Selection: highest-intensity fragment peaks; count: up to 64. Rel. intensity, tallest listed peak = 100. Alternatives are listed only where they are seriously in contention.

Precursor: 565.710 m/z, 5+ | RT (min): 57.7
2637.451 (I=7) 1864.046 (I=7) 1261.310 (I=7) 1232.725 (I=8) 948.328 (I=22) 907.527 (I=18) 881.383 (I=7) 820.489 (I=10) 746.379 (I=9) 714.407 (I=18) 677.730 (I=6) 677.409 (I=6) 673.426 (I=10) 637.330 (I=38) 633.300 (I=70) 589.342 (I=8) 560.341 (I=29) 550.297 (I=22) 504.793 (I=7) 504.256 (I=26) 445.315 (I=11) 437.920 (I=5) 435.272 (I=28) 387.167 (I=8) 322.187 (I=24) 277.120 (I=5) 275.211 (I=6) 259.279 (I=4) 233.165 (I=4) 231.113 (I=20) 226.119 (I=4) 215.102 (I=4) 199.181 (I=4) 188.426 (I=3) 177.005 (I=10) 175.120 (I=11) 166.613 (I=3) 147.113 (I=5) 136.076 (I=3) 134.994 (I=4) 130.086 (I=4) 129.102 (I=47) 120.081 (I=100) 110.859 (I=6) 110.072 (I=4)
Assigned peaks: 147.113 is y1 +K | 275.211 is y2 +K | 445.315 is y4 +GL | 560.341 is y5 +D | 673.426 is y6 +L | 820.489 is y7 +F | 907.527 is y8 +S | 504.793 is y9^2 +T | 129.102 is y1-H2O | 130.086 is y1-NH3 | 387.167 is b3-NH3 | 322.187 is internal-HAL | 110.072 is Imm-H | 120.081 is Imm-F
Call: QFQFGHALKPQVSSIFTSFLDGLKK picked at isotope +1
Reliability: 0.55
Close rivals: Q(+0.98)FQFGHALKPQVSSIFTSFLDGLKK (0.30)
Protein match: Alkyldihydroxyacetonephosphate synthase, peroxisomal (AGPS, O00116)
Position in protein: 425-449
Species: Homo sapiens

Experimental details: Taxon: Homo sapiens. The protease used was trypsin. The peptide ions were fragmented by HCD.